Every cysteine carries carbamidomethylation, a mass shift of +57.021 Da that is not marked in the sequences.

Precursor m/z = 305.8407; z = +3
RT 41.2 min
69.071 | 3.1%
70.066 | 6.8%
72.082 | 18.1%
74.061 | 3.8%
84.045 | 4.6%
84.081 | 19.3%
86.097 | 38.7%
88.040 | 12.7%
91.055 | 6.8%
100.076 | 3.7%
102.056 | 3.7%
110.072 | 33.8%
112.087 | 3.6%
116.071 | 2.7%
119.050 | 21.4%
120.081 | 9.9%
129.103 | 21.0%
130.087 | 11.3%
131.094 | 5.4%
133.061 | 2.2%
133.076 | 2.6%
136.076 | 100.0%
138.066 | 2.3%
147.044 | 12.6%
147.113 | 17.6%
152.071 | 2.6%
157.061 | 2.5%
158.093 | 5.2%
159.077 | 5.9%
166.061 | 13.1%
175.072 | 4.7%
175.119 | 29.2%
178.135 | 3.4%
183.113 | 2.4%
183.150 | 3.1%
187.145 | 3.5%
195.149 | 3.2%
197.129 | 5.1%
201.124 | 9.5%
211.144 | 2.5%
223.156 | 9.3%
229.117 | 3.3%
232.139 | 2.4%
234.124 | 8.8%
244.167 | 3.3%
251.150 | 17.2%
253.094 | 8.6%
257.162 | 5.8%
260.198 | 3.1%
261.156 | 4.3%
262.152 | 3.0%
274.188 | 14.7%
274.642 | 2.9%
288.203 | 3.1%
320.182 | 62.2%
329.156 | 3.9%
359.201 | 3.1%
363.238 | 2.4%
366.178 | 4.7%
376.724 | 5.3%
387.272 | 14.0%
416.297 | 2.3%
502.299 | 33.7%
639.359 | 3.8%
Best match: YLHDIVR
Reliability: 0.99
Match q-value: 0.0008; Protein match: 26S proteasome non-ATPase regulatory subunit 7 (rpn-8, O61792); Organism: Caenorhabditis elegans; Residues the ladder does not order: none
Ion assignments: {"136.08": "immonium Y", "320.18": "y5 2+", "86.10": "immonium L/I", "110.07": "immonium H", "502.30": "y4", "175.12": "y1", "72.08": "immonium V", "251.15": "int. LH", "274.19": "y2", "387.27": "y3", "88.04": "immonium D", "201.12": "int. DI-CO", "223.16": "int. LH-CO", "253.09": "int. HD", "257.16": "y2-NH3", "376.72": "y6 2+", "158.09": "y1-NH3", "366.18": "int. LHD", "639.36": "y5", "112.09": "immonium R-NH3", "229.12": "int. DI"}

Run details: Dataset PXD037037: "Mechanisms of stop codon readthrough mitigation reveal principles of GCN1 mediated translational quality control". The study's record names Caenorhabditis elegans and Homo sapiens. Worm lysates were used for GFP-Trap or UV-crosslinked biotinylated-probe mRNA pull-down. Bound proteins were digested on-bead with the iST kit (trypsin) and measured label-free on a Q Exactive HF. Protein digestion was performed with trypsin. Mass spectrometer: Q Exactive HF. Fragmentation method: HCD.